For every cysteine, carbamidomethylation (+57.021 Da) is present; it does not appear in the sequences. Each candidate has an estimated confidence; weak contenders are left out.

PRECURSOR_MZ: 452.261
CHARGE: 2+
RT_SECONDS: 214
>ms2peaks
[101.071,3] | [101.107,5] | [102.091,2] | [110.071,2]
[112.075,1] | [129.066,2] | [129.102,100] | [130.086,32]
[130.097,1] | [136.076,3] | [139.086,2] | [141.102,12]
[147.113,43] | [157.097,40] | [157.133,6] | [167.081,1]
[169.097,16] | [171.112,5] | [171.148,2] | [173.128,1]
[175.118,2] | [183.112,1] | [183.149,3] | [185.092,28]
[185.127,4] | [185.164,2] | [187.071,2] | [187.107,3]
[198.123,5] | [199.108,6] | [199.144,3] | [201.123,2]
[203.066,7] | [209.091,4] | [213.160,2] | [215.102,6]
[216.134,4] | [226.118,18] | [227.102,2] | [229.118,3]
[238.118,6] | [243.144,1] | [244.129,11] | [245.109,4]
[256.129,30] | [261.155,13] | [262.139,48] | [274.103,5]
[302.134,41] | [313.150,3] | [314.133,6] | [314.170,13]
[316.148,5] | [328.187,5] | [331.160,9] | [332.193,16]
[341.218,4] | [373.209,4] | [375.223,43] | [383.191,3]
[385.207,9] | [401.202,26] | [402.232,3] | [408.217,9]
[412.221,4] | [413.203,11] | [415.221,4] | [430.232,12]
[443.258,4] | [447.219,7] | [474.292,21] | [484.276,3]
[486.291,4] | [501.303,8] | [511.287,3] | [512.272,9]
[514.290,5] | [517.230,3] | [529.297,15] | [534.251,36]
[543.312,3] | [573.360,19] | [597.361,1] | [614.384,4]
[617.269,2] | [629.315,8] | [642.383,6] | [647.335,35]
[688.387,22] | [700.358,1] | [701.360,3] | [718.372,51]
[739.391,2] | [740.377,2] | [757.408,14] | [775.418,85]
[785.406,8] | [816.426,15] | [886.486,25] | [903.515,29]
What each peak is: 147.113 = y1 +K, 262.139 = y2 +D, 375.223 = y3 +L, 474.292 = y4 +V, 573.360 = y5 +V, 688.387 = y6 +D, 775.418 = y7 +S, 216.134 = b2 +KS, 331.160 = b3 +D, 430.232 = b4 +V, 529.297 = b5 +V, 642.383 = b6 +L, 757.408 = b7 +D, 129.102 = y1-H2O, 130.086 = y1-NH3, 244.129 = y2-H2O, 245.109 = y2-NH3, 198.123 = b2-H2O, 199.108 = b2-NH3, 313.150 = b3-H2O, 314.133 = b3-NH3, 412.221 = b4-H2O, 413.203 = b4-NH3, 511.287 = b5-H2O, 512.272 = b5-NH3, 739.391 = b7-H2O, 740.377 = b7-NH3, 101.107 = a1, 402.232 = a4, 501.303 = a5, 614.384 = a6, 443.258 = p-H2O++, 903.515 = p, 302.134 = internal SDV, 314.170 = internal DVV, 328.187 = internal VLD, 401.202 = internal SDVV
Proposed peptide: KSDVVLDK, 99%
Modifications: none; Calculated monoisotopic mass: 902.5073 Da; Backbone bonds with an ion: 7 of 7; Neutral mass: 902.507 Da

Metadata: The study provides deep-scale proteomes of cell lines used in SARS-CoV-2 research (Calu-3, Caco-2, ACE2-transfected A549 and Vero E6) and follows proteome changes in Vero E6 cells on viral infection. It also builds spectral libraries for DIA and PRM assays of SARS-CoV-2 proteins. The digesting enzyme was trypsin. The instrument in this experiment was Orbitrap Fusion Lumos.